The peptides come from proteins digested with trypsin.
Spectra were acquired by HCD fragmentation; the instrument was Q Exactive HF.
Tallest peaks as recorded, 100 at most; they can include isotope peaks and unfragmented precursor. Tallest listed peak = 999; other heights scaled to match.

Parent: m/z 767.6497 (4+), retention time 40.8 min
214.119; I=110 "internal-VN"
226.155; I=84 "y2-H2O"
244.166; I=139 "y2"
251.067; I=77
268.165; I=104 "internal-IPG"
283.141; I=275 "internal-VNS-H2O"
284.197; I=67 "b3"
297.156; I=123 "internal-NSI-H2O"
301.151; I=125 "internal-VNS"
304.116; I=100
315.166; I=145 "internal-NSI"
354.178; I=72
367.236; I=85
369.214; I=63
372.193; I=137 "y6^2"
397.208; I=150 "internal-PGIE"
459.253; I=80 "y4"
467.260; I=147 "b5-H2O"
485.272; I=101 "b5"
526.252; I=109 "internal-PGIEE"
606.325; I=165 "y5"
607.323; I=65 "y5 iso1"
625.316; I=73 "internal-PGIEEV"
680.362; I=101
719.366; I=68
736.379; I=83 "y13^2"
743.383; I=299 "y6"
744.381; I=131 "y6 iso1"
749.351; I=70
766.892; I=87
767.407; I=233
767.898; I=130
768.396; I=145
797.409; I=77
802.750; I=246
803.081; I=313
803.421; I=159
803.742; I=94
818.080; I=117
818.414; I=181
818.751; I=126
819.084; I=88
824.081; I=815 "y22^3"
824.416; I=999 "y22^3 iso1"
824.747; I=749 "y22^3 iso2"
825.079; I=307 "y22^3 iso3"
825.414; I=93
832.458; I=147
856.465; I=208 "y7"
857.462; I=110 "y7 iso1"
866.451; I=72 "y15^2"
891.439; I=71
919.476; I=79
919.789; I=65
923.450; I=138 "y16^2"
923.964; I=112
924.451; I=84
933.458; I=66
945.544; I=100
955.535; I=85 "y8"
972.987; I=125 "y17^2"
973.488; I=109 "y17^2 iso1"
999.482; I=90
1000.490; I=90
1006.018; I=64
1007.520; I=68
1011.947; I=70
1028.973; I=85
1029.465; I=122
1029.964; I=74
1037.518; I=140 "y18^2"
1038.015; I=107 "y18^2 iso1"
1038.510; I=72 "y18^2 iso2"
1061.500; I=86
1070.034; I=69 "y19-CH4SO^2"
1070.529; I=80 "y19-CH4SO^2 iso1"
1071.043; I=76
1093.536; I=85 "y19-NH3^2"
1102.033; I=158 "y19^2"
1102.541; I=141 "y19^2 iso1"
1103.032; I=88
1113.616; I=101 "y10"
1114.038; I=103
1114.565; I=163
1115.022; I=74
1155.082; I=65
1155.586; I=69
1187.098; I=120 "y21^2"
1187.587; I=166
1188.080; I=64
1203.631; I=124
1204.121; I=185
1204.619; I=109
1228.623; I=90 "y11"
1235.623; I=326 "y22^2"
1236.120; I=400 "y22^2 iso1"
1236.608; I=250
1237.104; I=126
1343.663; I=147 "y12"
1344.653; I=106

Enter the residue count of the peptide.
It contains 28 residues.

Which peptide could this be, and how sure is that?
  LAVNSIPGIEEVNM[Oxidation]IKDDGTVIHFTNPK - confident, 99%

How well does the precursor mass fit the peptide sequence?
Calculated m/z: 767.6497; error: 0.0 ppm.

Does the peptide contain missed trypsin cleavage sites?
Missed cleavage count: 1; located after K16.